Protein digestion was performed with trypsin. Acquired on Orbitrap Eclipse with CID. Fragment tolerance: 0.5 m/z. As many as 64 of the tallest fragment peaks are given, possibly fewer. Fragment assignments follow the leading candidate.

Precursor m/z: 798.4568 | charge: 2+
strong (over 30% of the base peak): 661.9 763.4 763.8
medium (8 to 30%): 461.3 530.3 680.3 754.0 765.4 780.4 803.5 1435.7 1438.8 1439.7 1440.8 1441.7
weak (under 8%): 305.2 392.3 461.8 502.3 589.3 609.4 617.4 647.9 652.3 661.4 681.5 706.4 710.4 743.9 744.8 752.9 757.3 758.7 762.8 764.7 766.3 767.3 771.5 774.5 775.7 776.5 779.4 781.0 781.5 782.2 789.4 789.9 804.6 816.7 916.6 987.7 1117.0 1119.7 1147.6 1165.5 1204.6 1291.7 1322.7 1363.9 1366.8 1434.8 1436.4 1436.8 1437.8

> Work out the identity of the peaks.
- b1, 392.3
- b3, 609.4
- b7++, 661.9
- b4, 680.3
- b4 isotope, 681.5
- y4, 706.4
- b9++, 754.0
- a5, 765.4
- precursor-H2O++, 789.4
- y5, 803.5
- y5 isotope, 804.6
- y6, 916.6
- y9, 1204.6

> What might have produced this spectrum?
(+304.21)-SGC(+57.02)ALPK(+304.21)PSA
Confidence: 99%

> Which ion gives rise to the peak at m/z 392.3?
It is b1 at m/z 392.3: the first residue (S), charge 1+.